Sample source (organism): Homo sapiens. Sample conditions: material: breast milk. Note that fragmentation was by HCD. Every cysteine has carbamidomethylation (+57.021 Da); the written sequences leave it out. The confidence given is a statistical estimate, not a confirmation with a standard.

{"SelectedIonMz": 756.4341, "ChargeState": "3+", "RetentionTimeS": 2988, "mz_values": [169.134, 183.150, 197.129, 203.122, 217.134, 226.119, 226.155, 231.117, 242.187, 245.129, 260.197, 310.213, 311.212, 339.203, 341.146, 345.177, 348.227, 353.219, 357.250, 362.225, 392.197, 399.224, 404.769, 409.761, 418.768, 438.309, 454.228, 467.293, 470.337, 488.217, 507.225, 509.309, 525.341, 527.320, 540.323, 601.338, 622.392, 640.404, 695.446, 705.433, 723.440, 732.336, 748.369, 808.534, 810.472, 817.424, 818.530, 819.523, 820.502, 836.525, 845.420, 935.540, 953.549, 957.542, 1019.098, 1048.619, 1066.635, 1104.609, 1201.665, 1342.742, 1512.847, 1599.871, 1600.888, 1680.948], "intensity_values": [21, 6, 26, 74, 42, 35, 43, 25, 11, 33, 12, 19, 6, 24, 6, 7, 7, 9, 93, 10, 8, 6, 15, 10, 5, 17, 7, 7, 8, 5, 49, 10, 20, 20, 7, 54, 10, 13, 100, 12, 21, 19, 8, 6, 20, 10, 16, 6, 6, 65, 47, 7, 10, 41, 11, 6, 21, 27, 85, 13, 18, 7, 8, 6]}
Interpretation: VMPVLKSPTIPFFDPQIPKL [99%]
Modified residues: none
Formula: C110H175N23O26S
Bond coverage: 13 of 19
From protein: Beta-casein (CSN2, P05814)
Location: 114-133
Species: Homo sapiens
Assignments: 260.197 (y2), 357.250 (y3), 470.337 (y4), 695.446 (y6), 348.227 (y6++), 810.472 (y7), 957.542 (y8), 1104.609 (y9), 1201.665 (y10), 601.338 (y10++), 1512.847 (y13), 1599.871 (y14), 1019.098 (y18++), 231.117 (b2), 540.323 (b5), 953.549 (b9), 1066.635 (b10), 242.187 (y2-H2O), 935.540 (b9-H2O), 1048.619 (b10-H2O), 203.122 (a2), 169.134 (int(PV-CO)), 197.129 (int(PV)), 217.134 (int(PF-CO)), 226.119 (int(PQ)), 226.155 (int(PK)), 245.129 (int(PF)), 310.213 (int(PVL)), 339.203 (int(PQI)), 341.146 (int(DPQ)), 392.197 (int(PFF)), 399.224 (int(SPTI)), 438.309 (int(PVLK)), 454.228 (int(DPQI)), 488.217 (int(FDPQ)), 507.225 (int(PFFD)), 525.341 (int(PVLKS)), 622.392 (int(PVLKSP)), 732.336 (int(PFFDPQ)), 1600.888 (y14 M+1)